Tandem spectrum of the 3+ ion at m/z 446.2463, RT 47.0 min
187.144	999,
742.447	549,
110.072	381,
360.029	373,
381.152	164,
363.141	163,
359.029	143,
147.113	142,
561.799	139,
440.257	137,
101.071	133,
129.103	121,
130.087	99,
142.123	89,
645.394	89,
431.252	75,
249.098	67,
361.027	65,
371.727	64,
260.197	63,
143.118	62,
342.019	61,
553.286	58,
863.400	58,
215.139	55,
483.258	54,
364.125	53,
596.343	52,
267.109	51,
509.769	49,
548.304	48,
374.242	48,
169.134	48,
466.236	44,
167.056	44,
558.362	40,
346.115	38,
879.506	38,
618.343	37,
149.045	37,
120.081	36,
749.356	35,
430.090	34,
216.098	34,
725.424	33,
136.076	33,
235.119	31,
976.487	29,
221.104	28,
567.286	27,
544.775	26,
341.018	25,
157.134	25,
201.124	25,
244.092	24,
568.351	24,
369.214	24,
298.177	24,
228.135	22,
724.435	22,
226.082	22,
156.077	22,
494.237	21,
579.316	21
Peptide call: TINEHPSLANLK
Chance of being right: 99%
Other candidates: none found
Modifications: none | Precursor mass error: +1.8 ppm | Explained intensity: 70% | Bonds covered: 9 of 11 | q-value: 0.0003 | Source protein: RagB/SusD domain protein (PBR_0102, D8E0Q2) | Protein positions: 275-286 | Protein's organism: Segatella baroniae | Precursor neutral mass: 1335.717 Da | Residues the ladder does not order: N3-E4, L8-A9
Matched peaks: 110.072 immonium H; 129.103 y1-H2O; 130.087 y1-NH3; 147.113 y1; 187.144 a2; 201.124 internal-SL; 215.139 b2; 216.098 internal-NE-CO; 226.082 internal-NE-H2O; 228.135 internal-IN; 235.119 internal-HP; 244.092 internal-NE; 249.098 internal-EH-H2O; 260.197 y2; 267.109 internal-EH; 298.177 internal-PSL; 363.141 internal-NEH-H2O; 369.214 internal-PSLA; 371.727 y7²⁺; 374.242 y3; 381.152 internal-NEH; 431.252 y8-H2O²⁺; 440.257 y8²⁺; 483.258 internal-PSLAN; 494.237 internal-INEH; 553.286 y10-NH3²⁺; 558.362 y5; 561.799 y10²⁺; 596.343 internal-PSLANL; 618.343 y11²⁺; 645.394 y6; 724.435 y7-H2O; 725.424 y7-NH3; 742.447 y7; 879.506 y8

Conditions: In terms of species, the sample is from Segatella baroniae B14. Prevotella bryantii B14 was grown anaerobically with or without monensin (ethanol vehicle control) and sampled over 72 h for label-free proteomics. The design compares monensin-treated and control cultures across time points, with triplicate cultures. Conditions of this sample: strain: B14; material: cells; medium: M2-B. The protease used was trypsin. Mass spectrometer: Q Exactive HF. Fragmentation method: HCD.